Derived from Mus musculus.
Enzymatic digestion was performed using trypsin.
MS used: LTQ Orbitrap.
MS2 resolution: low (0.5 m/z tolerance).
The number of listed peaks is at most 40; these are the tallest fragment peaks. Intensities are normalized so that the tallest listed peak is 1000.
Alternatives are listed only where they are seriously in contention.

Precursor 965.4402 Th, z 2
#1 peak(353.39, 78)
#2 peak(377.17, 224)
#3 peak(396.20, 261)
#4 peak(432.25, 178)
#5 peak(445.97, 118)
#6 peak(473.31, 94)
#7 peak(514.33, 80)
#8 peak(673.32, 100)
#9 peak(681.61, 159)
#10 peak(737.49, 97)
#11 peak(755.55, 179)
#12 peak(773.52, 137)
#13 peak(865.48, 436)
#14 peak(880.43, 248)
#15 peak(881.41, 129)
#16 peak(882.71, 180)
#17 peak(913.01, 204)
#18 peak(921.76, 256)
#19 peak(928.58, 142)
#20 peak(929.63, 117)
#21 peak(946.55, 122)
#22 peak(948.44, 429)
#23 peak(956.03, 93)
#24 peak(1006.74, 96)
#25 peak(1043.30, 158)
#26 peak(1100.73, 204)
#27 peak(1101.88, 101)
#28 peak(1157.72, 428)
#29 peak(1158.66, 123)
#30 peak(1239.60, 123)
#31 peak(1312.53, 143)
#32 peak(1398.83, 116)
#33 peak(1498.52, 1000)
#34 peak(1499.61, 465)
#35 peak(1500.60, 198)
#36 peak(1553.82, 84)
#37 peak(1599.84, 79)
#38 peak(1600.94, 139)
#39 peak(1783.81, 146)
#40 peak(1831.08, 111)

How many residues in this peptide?
The peptide has 17 residues.

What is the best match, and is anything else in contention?
TTKTPEDGGYTC(+57.02)EITEK
Match probability: 99%

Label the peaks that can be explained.
1498.52 y13 | 1499.61 y13 isotope | 1157.72 y10 | 880.43 y7 | 377.17 y3 | 1100.73 y9 | 755.55 b7-18 | 432.25 b4 | 1043.30 y8 | 1783.81 b16 | 773.52 b7 | 881.41 y7 isotope | 1158.66 y10 isotope | 1101.88 y9 isotope | 473.31 y4-17 | 1553.82 b14 | 1599.84 y14

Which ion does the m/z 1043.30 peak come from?
The peak at m/z 1043.30 comes from y8, that is, the last 8 residues (YTCEITEK), charge 1+.